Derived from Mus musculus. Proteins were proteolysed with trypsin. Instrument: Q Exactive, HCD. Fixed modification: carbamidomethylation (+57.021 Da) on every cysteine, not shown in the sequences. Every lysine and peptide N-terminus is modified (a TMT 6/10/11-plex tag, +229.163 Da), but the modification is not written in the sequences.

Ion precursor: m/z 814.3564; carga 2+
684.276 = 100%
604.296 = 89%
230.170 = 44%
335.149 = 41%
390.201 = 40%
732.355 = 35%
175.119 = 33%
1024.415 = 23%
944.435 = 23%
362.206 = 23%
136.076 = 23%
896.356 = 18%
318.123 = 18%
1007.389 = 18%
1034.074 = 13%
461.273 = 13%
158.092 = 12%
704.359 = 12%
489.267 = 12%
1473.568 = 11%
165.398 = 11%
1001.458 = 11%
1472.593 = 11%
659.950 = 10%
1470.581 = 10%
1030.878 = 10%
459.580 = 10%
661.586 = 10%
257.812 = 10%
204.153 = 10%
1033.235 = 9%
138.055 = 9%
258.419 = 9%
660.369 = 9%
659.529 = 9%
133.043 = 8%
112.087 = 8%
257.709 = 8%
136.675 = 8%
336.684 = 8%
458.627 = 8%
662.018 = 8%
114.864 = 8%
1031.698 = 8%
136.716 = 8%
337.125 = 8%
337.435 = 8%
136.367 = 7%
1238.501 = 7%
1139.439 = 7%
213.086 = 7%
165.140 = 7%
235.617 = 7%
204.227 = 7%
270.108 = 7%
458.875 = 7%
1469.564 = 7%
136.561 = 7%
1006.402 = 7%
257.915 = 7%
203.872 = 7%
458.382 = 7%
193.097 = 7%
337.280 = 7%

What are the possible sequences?
CVDQPDGYECR, 99%

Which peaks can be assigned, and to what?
[(684.276, "y5+"), (604.296, "b3+"), (230.170, "cleaved tag"), (335.149, "y2+"), (390.201, "b1+"), (732.355, "b4+"), (175.119, "y1+"), (1024.415, "y8+"), (944.435, "b6+"), (362.206, "a1+"), (136.076, "immonium Y"), (896.356, "y7+"), (318.123, "y2-NH3+"), (1007.389, "y8-NH3+"), (461.273, "a2+"), (158.092, "y1-NH3+"), (704.359, "a4+"), (489.267, "b2+"), (1001.458, "b7+"), (133.043, "immonium C(cam)"), (112.087, "immonium R-NH3"), (1238.501, "y10+"), (1139.439, "y9+"), (213.086, "int(PD)"), (270.108, "int(PDG)"), (1006.402, "y8-H2O+")]